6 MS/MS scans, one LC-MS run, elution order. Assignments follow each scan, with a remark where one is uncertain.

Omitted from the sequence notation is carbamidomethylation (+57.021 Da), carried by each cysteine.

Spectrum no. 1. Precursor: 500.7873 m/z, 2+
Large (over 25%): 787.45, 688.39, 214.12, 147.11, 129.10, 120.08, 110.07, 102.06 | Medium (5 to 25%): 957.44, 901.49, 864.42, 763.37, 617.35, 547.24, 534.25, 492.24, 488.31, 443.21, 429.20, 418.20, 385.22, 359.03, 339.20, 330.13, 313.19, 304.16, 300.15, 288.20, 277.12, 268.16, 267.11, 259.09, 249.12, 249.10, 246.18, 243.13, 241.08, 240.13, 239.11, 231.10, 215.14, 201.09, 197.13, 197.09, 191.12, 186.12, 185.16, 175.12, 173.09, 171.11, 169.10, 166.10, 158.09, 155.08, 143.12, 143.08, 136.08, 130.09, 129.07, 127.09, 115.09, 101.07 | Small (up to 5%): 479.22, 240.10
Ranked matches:
  VNVAEELVK, 99%
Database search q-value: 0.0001
Ions assigned:
imm. E	102.06
y1-H2O	129.10
y1-NH3	130.09
y1	147.11
a2	186.12
b2-NH3	197.09
b2	214.12
y2	246.18
internal VAE	300.15
b3	313.19
internal AEE	330.13
internal VAEE	429.20
internal AEEL	443.21
y4	488.31
y5	617.35
y6	688.39
y7	787.45
y8	901.49

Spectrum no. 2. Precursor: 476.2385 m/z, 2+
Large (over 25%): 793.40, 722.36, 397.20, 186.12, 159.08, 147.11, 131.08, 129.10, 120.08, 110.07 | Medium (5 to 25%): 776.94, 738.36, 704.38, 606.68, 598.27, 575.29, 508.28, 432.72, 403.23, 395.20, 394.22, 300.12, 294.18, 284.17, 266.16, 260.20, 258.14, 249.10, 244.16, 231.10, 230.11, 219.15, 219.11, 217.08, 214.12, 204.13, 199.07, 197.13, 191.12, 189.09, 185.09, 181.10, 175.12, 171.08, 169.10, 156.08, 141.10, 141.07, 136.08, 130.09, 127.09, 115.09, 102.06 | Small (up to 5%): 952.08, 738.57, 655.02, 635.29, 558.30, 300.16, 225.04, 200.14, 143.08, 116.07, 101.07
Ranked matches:
  SAAFYQHK, 99%
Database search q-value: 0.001 | Organism: Brugia malayi
Ions assigned:
imm. Q	101.07
imm. H	110.07
internal AA-CO	115.09
imm. F	120.08
y1-H2O	129.10
y1-NH3	130.09
a2	131.08
imm. Y	136.08
b2-H2O	141.07
internal AA	143.08
y1	147.11
b2	159.08
internal AF-CO	191.12
internal AF	219.11
b3	230.11
y2-H2O	266.16
y2	284.17
y3-H2O	394.22
y3-NH3	395.20
y6++	397.20
y7++	432.72
y4	575.29
y5	722.36
y6	793.40

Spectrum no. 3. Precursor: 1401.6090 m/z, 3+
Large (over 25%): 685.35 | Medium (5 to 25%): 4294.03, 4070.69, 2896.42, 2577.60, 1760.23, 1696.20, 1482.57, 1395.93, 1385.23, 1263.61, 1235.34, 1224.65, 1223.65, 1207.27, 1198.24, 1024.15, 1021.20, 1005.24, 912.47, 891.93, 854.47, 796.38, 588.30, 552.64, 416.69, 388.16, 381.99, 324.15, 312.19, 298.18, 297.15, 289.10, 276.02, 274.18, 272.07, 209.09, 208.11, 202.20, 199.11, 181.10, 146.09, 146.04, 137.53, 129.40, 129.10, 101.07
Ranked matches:
  QCVPLSFHCDGTNDCQDGSDEIGCVQPTIVQPPETNK, 60%
Ions assigned:
a1	101.07
y1-H2O	129.10
b2-NH3	272.07
b2	289.10
internal PLS	298.18
internal PTI	312.19
internal PPE	324.15
b3	388.16
y5	588.30
y6	685.35
y7-NH3	796.38
y8	912.47
precursor-NH3+++	1395.93

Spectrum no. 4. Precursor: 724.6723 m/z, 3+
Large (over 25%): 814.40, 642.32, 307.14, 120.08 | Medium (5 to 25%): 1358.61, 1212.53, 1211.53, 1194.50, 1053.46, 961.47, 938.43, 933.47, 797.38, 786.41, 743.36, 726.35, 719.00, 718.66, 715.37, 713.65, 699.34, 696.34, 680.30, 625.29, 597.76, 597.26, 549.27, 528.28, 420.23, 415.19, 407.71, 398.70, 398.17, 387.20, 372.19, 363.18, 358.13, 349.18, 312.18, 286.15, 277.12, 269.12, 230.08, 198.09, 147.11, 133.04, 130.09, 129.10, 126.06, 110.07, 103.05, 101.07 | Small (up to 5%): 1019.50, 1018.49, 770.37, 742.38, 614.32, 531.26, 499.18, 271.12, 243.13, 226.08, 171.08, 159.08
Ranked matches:
  REELNTAFGTDNQFEICK, 99%
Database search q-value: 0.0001 | Organism: Brugia malayi
Ions assigned:
imm. Q	101.07
imm. F	120.08
y1-H2O	129.10
y1-NH3	130.09
imm. C(cam)	133.04
y1	147.11
internal GT	159.08
internal DN	230.08
internal EL	243.13
b2-NH3	269.12
internal FE	277.12
b2	286.15
y2	307.14
internal DNQ	358.13
b6-H2O++	363.18
b6++	372.19
a3	387.20
b3-NH3	398.17
b7-H2O++	398.70
b7++	407.71
b3	415.19
y3	420.23
b4	528.28
y4-H2O	531.26
y4	549.27
y10-H2O++	597.26
y10-NH3++	597.76
a5	614.32
b5-NH3	625.29
b5	642.32
y5	696.34
a6	715.37
precursor-H2O+++	718.66
precursor-NH3+++	719.00
b6	743.36
a7	786.41
b7-NH3	797.38
b7	814.40
a8	933.47
y7	938.43
b8	961.47
b9	1018.49
b9 M+1	1019.50
y8	1053.46
y10-NH3	1194.50
y10	1211.53
y10 M+1	1212.53
y11	1358.61

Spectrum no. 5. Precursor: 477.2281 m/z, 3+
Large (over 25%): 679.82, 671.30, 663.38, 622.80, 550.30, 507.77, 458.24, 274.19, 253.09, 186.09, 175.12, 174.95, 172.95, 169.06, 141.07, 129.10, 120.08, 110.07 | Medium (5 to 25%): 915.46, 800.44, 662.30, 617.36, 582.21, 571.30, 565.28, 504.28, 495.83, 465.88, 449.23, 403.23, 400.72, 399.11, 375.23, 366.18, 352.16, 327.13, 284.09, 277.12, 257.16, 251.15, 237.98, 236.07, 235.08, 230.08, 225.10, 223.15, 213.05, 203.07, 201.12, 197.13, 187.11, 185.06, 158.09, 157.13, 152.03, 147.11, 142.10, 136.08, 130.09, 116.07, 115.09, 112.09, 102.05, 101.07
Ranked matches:
  ANDDVDHLFEVR, 99%
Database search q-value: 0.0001 | Organism: Brugia malayi
Ions assigned:
imm. E	102.05
imm. H	110.07
imm. R-NH3	112.09
imm. F	120.08
a2	158.09
b2-NH3	169.06
y1	175.12
b2	186.09
internal HL-CO	223.15
internal DH-CO	225.10
internal ND	230.08
internal HL	251.15
internal DH	253.09
y2-NH3	257.16
y2	274.19
internal FE	277.12
b3-NH3	284.09
internal VDH	352.16
internal DHL	366.18
b4-NH3	399.11
y6++	400.72
y3	403.23
y7-H2O++	449.23
y7++	458.24
y8++	507.77
y4	550.30
y9++	565.28
y10++	622.80
y5	663.38
y11-NH3++	671.30
y11++	679.82
y6	800.44
y7	915.46

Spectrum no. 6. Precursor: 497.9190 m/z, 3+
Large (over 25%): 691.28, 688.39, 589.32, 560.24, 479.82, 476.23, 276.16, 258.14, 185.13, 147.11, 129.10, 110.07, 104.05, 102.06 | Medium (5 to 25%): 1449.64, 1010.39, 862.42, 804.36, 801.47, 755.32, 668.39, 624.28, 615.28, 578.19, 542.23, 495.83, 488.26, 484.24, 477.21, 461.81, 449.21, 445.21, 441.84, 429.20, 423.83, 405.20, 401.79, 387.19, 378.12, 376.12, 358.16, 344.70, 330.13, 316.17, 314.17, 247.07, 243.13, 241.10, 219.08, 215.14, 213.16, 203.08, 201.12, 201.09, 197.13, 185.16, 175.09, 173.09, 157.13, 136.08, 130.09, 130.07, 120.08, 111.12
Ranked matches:
  MALEDMIVLAEEK, 99%
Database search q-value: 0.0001 | Organism: Brugia malayi
Ions assigned:
imm. E	102.06
imm. M	104.05
y1-H2O	129.10
y2-NH3++	130.07
y1-NH3	130.09
y1	147.11
internal AL-CO	157.13
internal AE-CO	173.09
a2	175.09
internal AL	185.13
internal IV-CO	185.16
internal AE	201.09
b2	203.08
internal IV	213.16
internal LE-CO	215.14
internal DM-CO	219.08
internal LE	243.13
internal DM	247.07
y2-H2O	258.14
y2	276.16
internal ALE	314.17
b3	316.17
internal AEE	330.13
y6++	344.70
internal LED	358.16
internal EDM	376.12
y3-H2O	387.19
y3	405.20
internal ALED	429.20
b4	445.21
y4	476.23
b5-H2O	542.23
b5	560.24
y5	589.32
y6	688.39
b6	691.28
y7	801.47
b7	804.36

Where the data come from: Species: Brugia malayi. Sample conditions: material: whole worms; time: adult male; treatment: PNGase F deglycosylation in 18O water; extract: total tryptic peptides (no enrichment). The sample was digested using trypsin. Mass spectrometer: Q Exactive.